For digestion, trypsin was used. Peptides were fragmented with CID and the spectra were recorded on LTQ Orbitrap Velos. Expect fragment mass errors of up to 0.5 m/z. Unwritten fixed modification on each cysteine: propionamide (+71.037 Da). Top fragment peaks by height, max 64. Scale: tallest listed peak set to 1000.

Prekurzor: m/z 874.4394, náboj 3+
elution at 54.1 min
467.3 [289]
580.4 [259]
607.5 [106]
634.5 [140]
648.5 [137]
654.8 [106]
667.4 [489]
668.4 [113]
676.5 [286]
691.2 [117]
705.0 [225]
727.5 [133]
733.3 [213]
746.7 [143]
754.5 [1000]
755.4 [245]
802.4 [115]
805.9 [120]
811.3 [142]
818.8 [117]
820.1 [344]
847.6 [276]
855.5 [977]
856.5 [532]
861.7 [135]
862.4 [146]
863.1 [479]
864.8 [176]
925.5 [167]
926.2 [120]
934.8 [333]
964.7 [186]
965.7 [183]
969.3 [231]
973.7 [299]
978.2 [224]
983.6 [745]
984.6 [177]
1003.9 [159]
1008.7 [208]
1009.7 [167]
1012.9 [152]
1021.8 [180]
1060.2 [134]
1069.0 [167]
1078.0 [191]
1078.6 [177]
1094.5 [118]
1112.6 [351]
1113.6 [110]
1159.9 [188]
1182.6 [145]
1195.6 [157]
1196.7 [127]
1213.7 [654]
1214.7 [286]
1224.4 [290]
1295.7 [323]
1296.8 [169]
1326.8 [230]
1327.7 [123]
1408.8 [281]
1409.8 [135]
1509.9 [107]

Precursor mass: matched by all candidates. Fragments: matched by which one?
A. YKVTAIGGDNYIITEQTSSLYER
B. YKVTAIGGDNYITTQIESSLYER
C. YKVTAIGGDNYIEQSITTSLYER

A = YKVTAIGGDNYIITEQTSSLYER. Number of matched b and y ions: 27 for A, 18 for B and 17 for C.

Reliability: 0.99
Explained peaks:
467.3,y3
580.4,y4
667.4,y5
754.5,y6
855.5,y7
983.6,y8
1112.6,y9
1213.7,y10
607.5,y10 2+
1326.8,y11
973.7,y17 2+
676.5,b6
1182.6,b11
1295.7,b12
648.5,b12 2+
1408.8,b13
705.0,b13 2+
1509.9,b14
820.1,b15 2+
934.8,b17 2+
978.2,b18 2+
1021.8,b19 2+
1078.0,b20 2+
1159.9,b21 2+
1224.4,b22 2+
1195.6,y10-H2O
746.7,b14-H2O 2+
969.3,b18-H2O 2+
668.4,y5 M+1
856.5,y7 M+1
984.6,y8 M+1
1113.6,y9 M+1
1196.7,y10-H2O M+1
1214.7,y10 M+1
1296.8,b12 M+1
1327.7,y11 M+1
1409.8,b13 M+1